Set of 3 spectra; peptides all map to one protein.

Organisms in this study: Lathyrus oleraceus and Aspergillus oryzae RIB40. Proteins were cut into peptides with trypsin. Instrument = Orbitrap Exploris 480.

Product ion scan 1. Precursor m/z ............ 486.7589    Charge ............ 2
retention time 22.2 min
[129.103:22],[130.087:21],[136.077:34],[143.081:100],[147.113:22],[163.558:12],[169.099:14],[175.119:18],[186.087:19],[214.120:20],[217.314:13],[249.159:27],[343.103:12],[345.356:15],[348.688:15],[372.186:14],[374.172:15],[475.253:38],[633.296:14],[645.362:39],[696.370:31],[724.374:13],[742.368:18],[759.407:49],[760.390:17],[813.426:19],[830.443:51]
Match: AAANGLDNVK (prob. 99%)
Fragment matches:
143.08: b2+
830.44: y8+
759.41: y7+
645.36: y6+
475.25: y4+
147.11: y1+
129.10: y1-H2O+
130.09: y1-NH3+
214.12: b3+
186.09: AN internal

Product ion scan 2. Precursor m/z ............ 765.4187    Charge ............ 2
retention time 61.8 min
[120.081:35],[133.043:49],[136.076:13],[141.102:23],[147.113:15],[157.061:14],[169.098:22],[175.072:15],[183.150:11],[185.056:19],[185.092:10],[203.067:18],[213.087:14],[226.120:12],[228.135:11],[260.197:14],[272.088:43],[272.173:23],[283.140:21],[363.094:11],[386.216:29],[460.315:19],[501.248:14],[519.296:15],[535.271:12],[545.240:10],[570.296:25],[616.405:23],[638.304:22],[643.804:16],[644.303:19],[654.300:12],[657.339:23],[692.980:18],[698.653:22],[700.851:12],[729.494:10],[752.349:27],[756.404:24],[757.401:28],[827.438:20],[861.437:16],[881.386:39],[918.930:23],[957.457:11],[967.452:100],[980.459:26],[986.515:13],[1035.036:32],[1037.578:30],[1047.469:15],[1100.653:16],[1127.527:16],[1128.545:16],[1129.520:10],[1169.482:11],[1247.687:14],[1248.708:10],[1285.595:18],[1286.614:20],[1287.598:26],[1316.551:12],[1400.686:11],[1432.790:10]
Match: PANFDQQLGVSIIK (prob. 99%)
Fragment matches:
120.08: imm. F
616.41: y6+
141.10: a2+
169.10: b2+
283.14: b3+
460.32: y4+
147.11: y1+
1247.69: y11+
260.20: y2+
1432.79: y13+
545.24: b5+
729.49: y7+

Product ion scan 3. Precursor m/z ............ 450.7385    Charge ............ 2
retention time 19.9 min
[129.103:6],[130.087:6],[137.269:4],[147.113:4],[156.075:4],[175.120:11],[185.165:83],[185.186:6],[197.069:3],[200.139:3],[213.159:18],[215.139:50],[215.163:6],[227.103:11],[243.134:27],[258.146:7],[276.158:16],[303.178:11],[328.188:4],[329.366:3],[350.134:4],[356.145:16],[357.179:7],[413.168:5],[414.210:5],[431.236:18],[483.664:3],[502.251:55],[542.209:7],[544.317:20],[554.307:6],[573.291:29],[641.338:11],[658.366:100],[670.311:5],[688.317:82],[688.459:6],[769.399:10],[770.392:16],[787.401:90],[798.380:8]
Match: IVDAPEEK (prob. 99%)
Fragment matches:
185.17: a2+
688.32: y6+
502.25: y4+
573.29: y5+
213.16: b2+
276.16: y2+
356.15: PEE internal
258.15: y2-H2O+
129.10: y1-H2O+
130.09: y1-NH3+
413.17: DAPE internal
670.31: y6-H2O+
328.19: b3+
147.11: y1+

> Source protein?
DNA, SC011 (AO090011000764, Q2TZQ3, Aspergillus oryzae).

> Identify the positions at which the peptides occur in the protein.
AAANGLDNVK (456-465), PANFDQQLGVSIIK (466-479), IVDAPEEK (559-566).

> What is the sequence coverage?
That is 32 of 588 residues, so 5%.